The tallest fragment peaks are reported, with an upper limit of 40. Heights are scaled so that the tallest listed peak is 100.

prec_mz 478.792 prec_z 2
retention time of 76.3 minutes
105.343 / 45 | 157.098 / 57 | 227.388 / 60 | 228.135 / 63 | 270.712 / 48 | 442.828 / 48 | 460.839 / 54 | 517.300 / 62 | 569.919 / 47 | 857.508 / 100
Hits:
  VGAVLAIADK, 90%
Matched intensity: 48%
From protein: Glycine--tRNA ligase beta subunit (glyS, Q04JM8)
Protein positions: 447-456
Neutral mass: 955.569 Da
Matched peaks:
157.098,b2
228.135,b3
517.300,y5
857.508,y9

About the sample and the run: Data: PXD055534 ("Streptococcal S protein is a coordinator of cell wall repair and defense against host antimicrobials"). Organism: Streptococcus pneumoniae D39. The study examines how the conserved streptococcal S protein (Ess) coordinates cell wall repair and modification in Streptococcus pneumoniae. Proteins interacting with the S protein were identified by GFP-Trap pull-down of a GFP-Ess fusion strain compared with a strain expressing GFP alone as a negative control, followed by LC-MS/MS. Sample details: strain: D39; material: cell lysate; medium: C+Y medium; time: exponential phase (OD600 0.2); extract: GFP-Trap pull-down. Proteolysis: trypsin. Measurements were performed with Orbitrap Exploris 480 as the instrument.